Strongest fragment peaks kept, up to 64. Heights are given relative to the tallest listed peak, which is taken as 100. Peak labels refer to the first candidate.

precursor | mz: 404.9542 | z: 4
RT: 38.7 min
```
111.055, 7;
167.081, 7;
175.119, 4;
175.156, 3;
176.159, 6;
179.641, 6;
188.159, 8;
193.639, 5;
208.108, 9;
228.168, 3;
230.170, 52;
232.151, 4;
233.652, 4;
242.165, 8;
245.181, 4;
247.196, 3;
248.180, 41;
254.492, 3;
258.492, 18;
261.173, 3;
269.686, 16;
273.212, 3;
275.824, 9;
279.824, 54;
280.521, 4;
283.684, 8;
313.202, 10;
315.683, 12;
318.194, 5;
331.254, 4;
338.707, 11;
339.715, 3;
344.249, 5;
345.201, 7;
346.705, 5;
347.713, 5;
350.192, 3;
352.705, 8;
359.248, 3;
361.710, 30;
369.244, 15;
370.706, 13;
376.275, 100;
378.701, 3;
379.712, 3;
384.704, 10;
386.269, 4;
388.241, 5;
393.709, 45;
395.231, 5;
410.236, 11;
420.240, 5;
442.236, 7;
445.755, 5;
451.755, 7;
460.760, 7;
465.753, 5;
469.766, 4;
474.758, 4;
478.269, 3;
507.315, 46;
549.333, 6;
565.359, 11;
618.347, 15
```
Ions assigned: y1 376.275; y2 507.315; b1 386.269; b1++ 193.639; b2++ 242.165; b3++ 315.683; y1-NH3 359.248; y3-H2O 618.347; b2-NH3++ 233.652; b4-H3PO4++ 350.192; b5-H3PO4++ 393.709; b6-H3PO4++ 442.236; intact tag 230.170
Candidate peptides:
  [+229.1629]-RPM[+15.9949]S[+79.9663]SPEMK[+229.1629], probability 0.50
  [+229.1629]-RPM[+15.9949]SS[+79.9663]PEMK[+229.1629], probability 0.45
Protein's organism: Homo sapiens

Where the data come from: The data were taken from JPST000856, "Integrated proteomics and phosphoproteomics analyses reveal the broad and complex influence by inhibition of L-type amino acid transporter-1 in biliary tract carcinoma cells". The analysed material came from Homo sapiens. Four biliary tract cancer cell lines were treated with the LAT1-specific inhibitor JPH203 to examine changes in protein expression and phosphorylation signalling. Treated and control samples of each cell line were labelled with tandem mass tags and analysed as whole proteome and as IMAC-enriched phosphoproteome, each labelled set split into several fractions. Sample details: strain: KKU-100; material: biliary tract cancer cells; extract: IMAC phosphopeptide enrichment. The protease here was trypsin. MS used: Q Exactive.